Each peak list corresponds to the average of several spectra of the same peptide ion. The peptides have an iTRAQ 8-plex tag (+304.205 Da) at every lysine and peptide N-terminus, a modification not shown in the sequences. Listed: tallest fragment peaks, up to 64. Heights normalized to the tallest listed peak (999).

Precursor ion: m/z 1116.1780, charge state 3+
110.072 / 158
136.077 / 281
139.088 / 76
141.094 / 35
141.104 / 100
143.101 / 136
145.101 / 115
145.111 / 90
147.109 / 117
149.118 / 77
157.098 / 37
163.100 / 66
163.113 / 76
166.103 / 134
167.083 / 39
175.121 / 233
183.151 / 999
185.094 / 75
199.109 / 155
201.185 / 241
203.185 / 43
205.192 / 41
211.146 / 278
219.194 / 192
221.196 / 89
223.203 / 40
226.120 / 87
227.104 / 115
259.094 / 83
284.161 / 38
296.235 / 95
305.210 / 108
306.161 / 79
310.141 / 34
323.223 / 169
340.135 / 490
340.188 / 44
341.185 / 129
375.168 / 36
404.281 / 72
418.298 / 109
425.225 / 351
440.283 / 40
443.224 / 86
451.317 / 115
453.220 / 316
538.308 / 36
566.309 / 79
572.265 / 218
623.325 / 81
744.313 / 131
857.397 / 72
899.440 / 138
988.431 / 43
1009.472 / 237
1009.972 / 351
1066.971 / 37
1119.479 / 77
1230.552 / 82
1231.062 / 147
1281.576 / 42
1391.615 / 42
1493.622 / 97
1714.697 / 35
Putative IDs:
  Q(pyro)MPIIGYTPETN(deam)GYPYNMMLGDEHMR - 85%
  Q(pyro)MPIIGYTPETNGYPYN(deam)MMLGDEHMR - 5%
Positional isomers that this scan does not fully resolve.
Formula: C140[13C]7H220N35[15N]O45S4; Intensity explained: 18%; Protein: Fructoselysine 3-epimerase (frlC, P45541); Residues: 60-85; Taxon: Escherichia coli; Residues whose order the peaks leave open: Q1-N17, G21-D22
Fragment annotation, taking the likeliest candidate: 175.121 (y1) | 306.161 (y2) | 443.224 (y3) | 572.265 (y4) | 744.313 (y6) | 857.397 (y7) | 988.431 (y8) | 1119.479 (y9) | 1391.615 (y24-H2O^2) | 110.072 (imm. H) | 136.077 (imm. Y) | 305.210 (cleaved tag)

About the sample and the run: The origin of the sample is Escherichia coli. Which fragmentation method? HCD.